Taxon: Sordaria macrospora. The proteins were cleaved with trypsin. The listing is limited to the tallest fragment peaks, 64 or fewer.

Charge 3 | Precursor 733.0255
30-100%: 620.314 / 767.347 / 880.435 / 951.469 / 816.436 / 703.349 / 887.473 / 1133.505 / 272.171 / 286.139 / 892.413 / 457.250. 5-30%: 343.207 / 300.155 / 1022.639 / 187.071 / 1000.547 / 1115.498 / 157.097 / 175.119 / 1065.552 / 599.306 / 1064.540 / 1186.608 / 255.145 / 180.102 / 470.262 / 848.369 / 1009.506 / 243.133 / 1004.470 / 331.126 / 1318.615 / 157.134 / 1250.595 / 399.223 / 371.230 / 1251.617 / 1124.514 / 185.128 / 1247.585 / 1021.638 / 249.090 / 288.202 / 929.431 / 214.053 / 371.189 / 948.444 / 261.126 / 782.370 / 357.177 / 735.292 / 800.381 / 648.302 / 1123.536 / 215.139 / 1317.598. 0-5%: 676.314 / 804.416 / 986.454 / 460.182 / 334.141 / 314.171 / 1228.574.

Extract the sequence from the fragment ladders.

The uncharged mass of the precursor at m/z 733.0255 (3+) is 2196.055 Da.

y series, reading in from the C-terminus, initial value water plus a proton (19.018):
y1 175.119: +156.101 = R
y2 272.171: +97.052 = P
y3 343.207: +71.036 = A
y4 457.250: +114.043 = N
y5 620.314: +163.064 = Y
y6 767.347: +147.033 = M(+15.99)
y7 880.435: +113.088 = L/I
y8 951.469: +71.034 = A
y9 1064.540: +113.071 = L/I
The gap from the last y ion to the whole peptide (MH+) is 1132.52, which corresponds to unidentified residues

In the b series, reading runs from the N-terminus and begins at a proton (1.007):
b? 157.097: +156.090 = perhaps R, or G + V (order unknown)
b? 286.139: +129.042 = E
b? 399.223: +113.084 = L/I
b? 470.262: +71.039 = A
b? 599.306: +129.044 = E
b? 800.381: +201.075 = perhaps N + S (order unknown)
b? 1004.470: +204.089 = perhaps F + G (order unknown)
b? 1133.505: +129.035 = E

From these steps alone: <gap 156.090>ELAE<gap 201.075><gap 204.089>ELALM[Oxidation]YNAPR. Any L could be I.

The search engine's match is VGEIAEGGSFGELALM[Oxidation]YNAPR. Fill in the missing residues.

156.090: VG, 156.090 by calculation
201.075: GGS, 201.075 by calculation
204.089: FG, 204.090 by calculation
The whole peptide comes to 2196.052 Da, against 2196.055 measured.

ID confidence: 99%
Annotation: y5 620.314 | y6 767.347 | y7 880.435 | y8 951.469 | y7-64 816.436 | y6-64 703.349 | y8-64 887.473 | b12 1133.505 | y2 272.171 | b3 286.139 | y4 457.250 | y3 343.207 | internal GEI 300.155 | internal GE 187.071 | b12-18 1115.498 | b2 157.097 | y1 175.119 | y9 13C 1065.552 | b6 599.306 | y9 1064.540 | y2-17 255.145 | b5 470.262 | internal EI 243.133 | b11 1004.470 | internal EGGS 331.126 | internal IA-28 157.134 | b4 399.223 | a4 371.230 | internal IA 185.128 | b10-18 929.431 | internal GEIA 371.189 | internal LM[Oxidation] 261.126 | b9-18 782.370 | b9 800.381 | internal EI-28 215.139 | b11-18 986.454 | internal FGE 334.141 | internal EIA 314.171 | b13-18 1228.574